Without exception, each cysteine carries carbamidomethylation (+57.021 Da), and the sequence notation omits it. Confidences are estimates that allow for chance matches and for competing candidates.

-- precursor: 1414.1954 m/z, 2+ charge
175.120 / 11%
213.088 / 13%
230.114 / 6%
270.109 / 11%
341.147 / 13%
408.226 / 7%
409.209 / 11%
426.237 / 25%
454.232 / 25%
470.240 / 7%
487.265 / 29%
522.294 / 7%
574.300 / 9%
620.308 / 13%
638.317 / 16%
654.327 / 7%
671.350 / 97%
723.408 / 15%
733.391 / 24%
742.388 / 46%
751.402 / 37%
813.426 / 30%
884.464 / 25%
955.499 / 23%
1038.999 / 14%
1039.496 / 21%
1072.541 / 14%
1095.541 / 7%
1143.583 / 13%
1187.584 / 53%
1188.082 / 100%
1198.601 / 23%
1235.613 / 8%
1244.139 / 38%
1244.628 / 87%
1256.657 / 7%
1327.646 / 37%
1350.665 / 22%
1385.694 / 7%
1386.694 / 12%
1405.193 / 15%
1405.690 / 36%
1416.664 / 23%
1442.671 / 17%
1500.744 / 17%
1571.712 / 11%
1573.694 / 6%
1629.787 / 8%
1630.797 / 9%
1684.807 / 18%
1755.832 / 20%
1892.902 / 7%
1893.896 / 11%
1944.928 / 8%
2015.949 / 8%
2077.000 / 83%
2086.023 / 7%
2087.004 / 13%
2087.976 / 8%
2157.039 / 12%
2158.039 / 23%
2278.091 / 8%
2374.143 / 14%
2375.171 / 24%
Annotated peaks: 175.120 -> y1 +R, 487.265 -> y5, 574.300 -> y6 +S, 671.350 -> y7 +P, 742.388 -> y8 +A, 813.426 -> y9 +A, 884.464 -> y10 +A, 955.499 -> y11 +A, 1198.601 -> y13 +GW, 1327.646 -> y14 +E, 1442.671 -> y15 +D, 1571.712 -> y16 +E, 1684.807 -> y17 +L, 1755.832 -> y18 +A, 1892.902 -> y19 +H, 2077.000 -> y21 +PS, 1038.999 -> y21^2, 1095.541 -> y22^2 +L, 2374.143 -> y24 +PS, 1187.584 -> y24^2, 1244.139 -> y25^2 +L, 341.147 -> b4, 454.232 -> b5 +L, 638.317 -> b7 +PS, 751.402 -> b8 +L, 1072.541 -> b11 +PSH, 1143.583 -> b12 +A, 1256.657 -> b13 +L, 1500.744 -> b15 +ED, 1629.787 -> b16 +E, 2086.023 -> b21, 2157.039 -> b22 +A, 470.240 -> y5-NH3, 654.327 -> y7-NH3, 1235.613 -> y25-NH3^2, 620.308 -> b7-H2O, 733.391 -> b8-H2O, 426.237 -> a5, 723.408 -> a8, 1405.193 -> precursor-H2O^2, 1405.690 -> precursor-NH3^2, 213.088 -> int PD, 270.109 -> int GPD, 1039.496 -> y21^2+i, 1188.082 -> y24^2+i, 1630.797 -> b16+i, 1893.896 -> y19+i, 2158.039 -> b22+i
Ranking: {"AGPDLPSLPSHALEDEGWAAAAPSPGSAR": "99%"}
PTMs: none
Formula: C123H187N35O42
Calculated mass: 2826.3573 Da
Explained intensity: 81%
Backbone bonds with an ion: 19 of 28
Protein: Cdc42 effector protein 4 (CDC42EP4, Q9H3Q1)
Position in protein: 269-297
Taxon: Homo sapiens

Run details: Sample species: Homo sapiens. enzyme=trypsin. Spectra were acquired by HCD fragmentation.